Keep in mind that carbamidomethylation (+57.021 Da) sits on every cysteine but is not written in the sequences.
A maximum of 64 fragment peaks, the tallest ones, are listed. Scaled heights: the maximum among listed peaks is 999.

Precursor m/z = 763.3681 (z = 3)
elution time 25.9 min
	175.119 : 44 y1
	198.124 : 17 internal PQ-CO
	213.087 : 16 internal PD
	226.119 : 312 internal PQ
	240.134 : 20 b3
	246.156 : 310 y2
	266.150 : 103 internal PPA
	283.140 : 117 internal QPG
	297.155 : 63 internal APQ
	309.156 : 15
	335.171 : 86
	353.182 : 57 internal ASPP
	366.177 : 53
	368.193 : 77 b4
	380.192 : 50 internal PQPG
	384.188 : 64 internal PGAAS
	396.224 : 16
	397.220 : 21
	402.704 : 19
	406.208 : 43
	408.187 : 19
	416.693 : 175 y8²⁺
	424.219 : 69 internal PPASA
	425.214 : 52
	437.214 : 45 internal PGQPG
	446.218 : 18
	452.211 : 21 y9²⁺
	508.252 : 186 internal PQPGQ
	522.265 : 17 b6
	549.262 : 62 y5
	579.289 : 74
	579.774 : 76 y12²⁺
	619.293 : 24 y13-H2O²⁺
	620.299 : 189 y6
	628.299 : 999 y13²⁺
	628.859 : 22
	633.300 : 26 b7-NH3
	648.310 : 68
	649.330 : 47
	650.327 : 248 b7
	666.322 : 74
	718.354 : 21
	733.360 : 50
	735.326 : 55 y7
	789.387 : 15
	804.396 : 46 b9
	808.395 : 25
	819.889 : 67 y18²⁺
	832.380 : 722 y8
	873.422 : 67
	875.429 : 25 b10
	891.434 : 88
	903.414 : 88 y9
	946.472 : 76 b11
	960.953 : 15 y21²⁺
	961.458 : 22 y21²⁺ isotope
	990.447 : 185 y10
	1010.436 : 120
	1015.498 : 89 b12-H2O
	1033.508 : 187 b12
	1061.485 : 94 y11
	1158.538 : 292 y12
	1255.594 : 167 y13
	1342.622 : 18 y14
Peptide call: AAPQPGQPGAASPPASAPDASTDAR, probability 99%
Precursor mass error: -0.2 ppm; Share of listed intensity explained: 85%; From protein: Protein HflK (hflC2, Q0K969); Species: Cupriavidus necator; Order not fixed by the main ion series: A1-P3, P5-G6, P8-G9, S21-D23

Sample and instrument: Organism(s): Cupriavidus necator H16. Experimental condition: strain: H16 (DSM 428); genome: GCA_000009285.2; material: whole cells; setting: chemostat steady state; medium: minimal medium, ammonium limitation (fructose carbon source); dilution rate: 0.20 per hour. Enzyme used for proteolysis: trypsin. The peptide ions were fragmented by HCD; the mass spectrometer was Q Exactive HF.